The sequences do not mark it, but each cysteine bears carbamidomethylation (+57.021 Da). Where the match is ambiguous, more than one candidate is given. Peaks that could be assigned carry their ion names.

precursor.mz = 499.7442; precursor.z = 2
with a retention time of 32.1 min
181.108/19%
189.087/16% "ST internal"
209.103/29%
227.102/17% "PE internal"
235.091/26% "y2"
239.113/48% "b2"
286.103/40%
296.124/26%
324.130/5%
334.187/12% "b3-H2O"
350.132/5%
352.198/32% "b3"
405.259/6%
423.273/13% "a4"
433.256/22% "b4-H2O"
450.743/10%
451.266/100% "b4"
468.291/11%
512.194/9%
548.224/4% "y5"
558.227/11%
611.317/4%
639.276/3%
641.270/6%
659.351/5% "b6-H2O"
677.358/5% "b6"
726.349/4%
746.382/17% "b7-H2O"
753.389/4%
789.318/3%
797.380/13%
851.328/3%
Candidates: {"HTIVPESTD": "secure, 99%"}
Modifications: none; Theoretical neutral mass: 997.4716 Da; Mass error: +2.2 ppm; Explained intensity: 60%; Cleavage: one end was not made by the enzyme; Stretches of unproven order: H1-T2, P5-E6, T8-D9

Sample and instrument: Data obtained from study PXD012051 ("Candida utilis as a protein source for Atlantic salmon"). Species of origin: Salmo salar. Sample conditions: material: blood plasma. Digestion: trypsin. Analysis was carried out on Q Exactive.